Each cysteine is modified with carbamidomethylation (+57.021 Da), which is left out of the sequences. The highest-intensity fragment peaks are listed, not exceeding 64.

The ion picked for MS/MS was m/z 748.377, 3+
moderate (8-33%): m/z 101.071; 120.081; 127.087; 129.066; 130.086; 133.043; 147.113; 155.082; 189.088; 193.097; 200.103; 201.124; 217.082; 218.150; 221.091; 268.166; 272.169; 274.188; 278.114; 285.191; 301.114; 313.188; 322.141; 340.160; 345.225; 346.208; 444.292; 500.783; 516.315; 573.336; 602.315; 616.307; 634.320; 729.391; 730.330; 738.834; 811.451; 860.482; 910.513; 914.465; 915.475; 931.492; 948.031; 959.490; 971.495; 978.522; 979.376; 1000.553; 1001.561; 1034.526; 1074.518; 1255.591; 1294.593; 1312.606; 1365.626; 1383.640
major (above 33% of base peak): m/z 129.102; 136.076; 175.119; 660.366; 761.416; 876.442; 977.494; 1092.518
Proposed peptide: AGAISAYLLAGYDTDTSEVAVR
Confidence: 99%
Lower-ranked matches: none found
Monoisotopic mass: 2242.1117 Da
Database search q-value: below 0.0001
Neutral mass: 2242.109 Da
Residues the ladder does not order: A1-G2, S5-Y7
Assignments: 136.076 is immonium Y, 1092.518 is y10, 876.442 is y8, 660.366 is y6, 761.416 is y7, 977.494 is y9, 175.119 is y1, 1312.606 is y12, 200.103 is b3, 573.336 is y5, 345.225 is y3, 444.292 is y4, 285.191 is a4, 101.071 is a2, 193.097 is internal GY-28, 634.320 is b7, 1383.640 is y13, 217.082 is internal DT, 1074.518 is y10-18, 129.066 is b2, 1294.593 is y12-18, 274.188 is y2, 201.124 is internal IS, 860.482 is b9, 729.391 is b8-18, 1365.626 is y13-18, 959.490 is y9-18, 616.307 is b7-18, 221.091 is internal GY, 313.188 is b4, 322.141 is internal SAY, 189.088 is internal TS, 1255.591 is y11

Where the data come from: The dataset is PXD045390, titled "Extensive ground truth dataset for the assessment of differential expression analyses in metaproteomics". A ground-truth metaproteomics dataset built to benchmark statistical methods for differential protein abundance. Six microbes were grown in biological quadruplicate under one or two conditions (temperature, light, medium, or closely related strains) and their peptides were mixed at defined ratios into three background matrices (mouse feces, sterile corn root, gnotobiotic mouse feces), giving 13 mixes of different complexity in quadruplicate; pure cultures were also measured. Proteins were digested with trypsin. Spectra were acquired by HCD fragmentation; the instrument was Orbitrap Exploris 480.